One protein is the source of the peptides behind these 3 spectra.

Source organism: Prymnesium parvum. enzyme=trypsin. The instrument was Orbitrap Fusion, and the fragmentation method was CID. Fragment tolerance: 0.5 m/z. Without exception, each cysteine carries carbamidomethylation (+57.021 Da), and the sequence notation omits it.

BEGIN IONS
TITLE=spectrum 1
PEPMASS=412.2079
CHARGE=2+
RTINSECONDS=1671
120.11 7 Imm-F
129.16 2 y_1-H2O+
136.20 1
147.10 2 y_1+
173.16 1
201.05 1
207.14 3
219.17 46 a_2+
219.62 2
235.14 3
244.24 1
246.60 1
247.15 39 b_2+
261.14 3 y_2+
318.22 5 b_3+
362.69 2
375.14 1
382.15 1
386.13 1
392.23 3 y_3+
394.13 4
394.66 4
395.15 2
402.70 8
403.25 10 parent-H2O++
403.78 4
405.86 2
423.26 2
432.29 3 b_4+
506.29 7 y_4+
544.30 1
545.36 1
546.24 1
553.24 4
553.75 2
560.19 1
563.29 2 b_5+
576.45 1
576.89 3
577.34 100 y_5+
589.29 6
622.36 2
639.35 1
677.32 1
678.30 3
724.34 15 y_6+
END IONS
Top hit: VFANMNK (99%)

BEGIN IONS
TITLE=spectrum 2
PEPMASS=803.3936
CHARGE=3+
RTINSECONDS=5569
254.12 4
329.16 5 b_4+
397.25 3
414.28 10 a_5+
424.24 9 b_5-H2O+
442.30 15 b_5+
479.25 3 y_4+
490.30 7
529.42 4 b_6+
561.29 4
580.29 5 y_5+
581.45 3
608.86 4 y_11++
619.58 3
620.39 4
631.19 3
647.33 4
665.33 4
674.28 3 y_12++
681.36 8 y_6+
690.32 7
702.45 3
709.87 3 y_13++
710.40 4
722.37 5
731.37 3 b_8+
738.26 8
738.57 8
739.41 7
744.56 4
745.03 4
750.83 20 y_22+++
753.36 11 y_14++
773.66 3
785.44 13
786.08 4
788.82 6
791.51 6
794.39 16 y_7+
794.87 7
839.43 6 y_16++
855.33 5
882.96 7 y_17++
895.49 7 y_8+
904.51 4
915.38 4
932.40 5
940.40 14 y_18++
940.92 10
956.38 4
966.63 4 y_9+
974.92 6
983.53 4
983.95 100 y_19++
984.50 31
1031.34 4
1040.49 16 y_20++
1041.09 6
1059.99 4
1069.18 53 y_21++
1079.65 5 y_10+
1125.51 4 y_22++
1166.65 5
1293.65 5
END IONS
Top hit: ASLGISDSTASAMHLATLTTCATK (99%)

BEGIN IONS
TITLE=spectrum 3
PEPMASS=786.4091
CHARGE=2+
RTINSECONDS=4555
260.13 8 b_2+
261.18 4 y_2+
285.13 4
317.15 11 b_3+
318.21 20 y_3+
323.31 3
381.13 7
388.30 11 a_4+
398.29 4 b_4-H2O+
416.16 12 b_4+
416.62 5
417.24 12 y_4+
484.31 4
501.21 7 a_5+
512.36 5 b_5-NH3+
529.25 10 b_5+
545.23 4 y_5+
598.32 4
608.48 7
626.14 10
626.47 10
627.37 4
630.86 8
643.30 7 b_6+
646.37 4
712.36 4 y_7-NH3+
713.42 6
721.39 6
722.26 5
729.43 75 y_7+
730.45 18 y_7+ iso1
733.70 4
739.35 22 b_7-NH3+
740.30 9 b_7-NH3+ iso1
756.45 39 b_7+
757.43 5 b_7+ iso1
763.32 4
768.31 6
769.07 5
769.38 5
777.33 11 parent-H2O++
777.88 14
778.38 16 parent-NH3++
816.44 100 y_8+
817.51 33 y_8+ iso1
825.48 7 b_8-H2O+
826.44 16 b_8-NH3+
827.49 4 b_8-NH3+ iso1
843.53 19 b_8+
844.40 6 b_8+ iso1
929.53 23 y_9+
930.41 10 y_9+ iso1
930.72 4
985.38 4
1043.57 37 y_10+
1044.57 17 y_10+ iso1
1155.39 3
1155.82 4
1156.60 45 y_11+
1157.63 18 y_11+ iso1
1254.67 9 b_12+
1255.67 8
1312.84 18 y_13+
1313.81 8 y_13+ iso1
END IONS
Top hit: MQGVLNLSPSQVGNK (99%)

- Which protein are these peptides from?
  Uncharacterized protein (AB1Y20_003908, A0AB34J558).

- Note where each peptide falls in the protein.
  MQGVLNLSPSQVGNK (196-210), ASLGISDSTASAMHLATLTTCATK (313-336), VFANMNK (798-804).

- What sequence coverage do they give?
  They cover 46 of 1054 residues (4%).